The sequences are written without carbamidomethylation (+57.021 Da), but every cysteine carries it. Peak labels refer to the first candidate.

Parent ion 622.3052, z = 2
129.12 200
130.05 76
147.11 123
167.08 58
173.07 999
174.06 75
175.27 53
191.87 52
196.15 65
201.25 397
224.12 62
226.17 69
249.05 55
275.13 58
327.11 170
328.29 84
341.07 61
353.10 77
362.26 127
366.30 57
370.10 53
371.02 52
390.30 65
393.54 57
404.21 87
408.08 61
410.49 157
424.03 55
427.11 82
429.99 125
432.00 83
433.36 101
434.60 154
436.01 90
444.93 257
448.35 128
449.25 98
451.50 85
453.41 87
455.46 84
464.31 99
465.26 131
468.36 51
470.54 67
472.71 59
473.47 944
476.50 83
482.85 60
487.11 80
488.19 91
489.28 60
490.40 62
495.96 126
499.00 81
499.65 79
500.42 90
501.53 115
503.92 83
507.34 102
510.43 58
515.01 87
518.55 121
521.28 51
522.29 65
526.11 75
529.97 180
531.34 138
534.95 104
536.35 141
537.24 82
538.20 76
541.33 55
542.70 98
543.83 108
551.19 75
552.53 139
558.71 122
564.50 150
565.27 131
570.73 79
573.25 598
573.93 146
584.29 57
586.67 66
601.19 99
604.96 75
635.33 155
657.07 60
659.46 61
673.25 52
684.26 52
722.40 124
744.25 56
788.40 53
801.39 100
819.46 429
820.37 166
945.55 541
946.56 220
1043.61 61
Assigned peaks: {"129.12": "y1-H2O", "147.11": "y1", "173.07": "a2", "201.25": "b2", "275.13": "y2", "327.11": "b4-H3PO4", "362.26": "y3", "410.49": "y8^2+", "444.93": "y9-H3PO4^2+", "449.25": "y4", "473.47": "y10-H3PO4^2+", "500.42": "b11-H3PO4^2+", "529.97": "y11-H3PO4^2+", "536.35": "y5", "573.25": "parent-H3PO4^2+", "635.33": "y6", "722.40": "y7", "819.46": "y8", "820.37": "y8 isotope", "945.55": "y10-H3PO4", "946.56": "y10-H3PO4 isotope", "1043.61": "y10"}
Peptide: SLGS[+79.9663]PSVSSSKK
Conf.: near certain
Precursor error: +8.2 ppm | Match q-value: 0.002 | Measured neutral mass: 1242.596 Da

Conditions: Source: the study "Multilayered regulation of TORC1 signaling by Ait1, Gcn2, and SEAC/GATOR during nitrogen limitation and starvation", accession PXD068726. The origin of the sample is Saccharomyces cerevisiae. Peptides were generated by digestion with trypsin. Instrument of acquisition: Orbitrap Fusion Lumos. Fragment m/z values are accurate only to about 0.5.